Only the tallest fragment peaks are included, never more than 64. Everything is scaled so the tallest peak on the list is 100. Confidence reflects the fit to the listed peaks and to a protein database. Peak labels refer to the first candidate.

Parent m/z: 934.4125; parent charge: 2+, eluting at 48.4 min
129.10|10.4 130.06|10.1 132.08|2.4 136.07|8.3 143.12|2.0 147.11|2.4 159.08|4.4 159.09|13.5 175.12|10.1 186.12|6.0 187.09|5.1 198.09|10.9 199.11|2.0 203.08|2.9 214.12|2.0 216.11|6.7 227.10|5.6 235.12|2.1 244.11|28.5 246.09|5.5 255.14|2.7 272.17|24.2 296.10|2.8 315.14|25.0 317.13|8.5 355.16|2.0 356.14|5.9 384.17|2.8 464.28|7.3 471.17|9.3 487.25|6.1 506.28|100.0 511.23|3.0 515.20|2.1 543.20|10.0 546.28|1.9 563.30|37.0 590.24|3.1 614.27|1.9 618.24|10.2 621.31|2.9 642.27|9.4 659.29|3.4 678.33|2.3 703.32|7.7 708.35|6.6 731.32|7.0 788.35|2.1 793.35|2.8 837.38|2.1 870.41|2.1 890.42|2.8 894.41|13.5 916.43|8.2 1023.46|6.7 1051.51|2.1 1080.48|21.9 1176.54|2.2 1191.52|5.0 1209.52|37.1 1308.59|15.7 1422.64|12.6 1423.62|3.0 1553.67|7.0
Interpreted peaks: Imm-W 159.09; y1 175.12; internal-NV-CO 186.12; internal-AM 203.08; internal-NV 214.12; a2 216.11; b2 244.11; internal-MN 246.09; y2-NH3 255.14; y2 272.17; b3 315.14; internal-AMN 317.13; b5-NH3 543.20; y4-NH3 546.28; y4 563.30; b6-NH3 642.27; b6 659.29; y5 678.33; b7 788.35; y6 793.35; y7 894.41; y8 1080.48; y9-H2O 1191.52; y9 1209.52; y10 1308.59; y11 1422.64; y12 1553.67
Assignment: GWAMNVEWTDDPH[Carbamidomethyl]PR (prob. 65%)
Observed mass: 1866.810 Da

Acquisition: Origin (species): Phaeodactylum tricornutum. Cleavage enzyme: trypsin. MS instrument: Q Exactive Plus.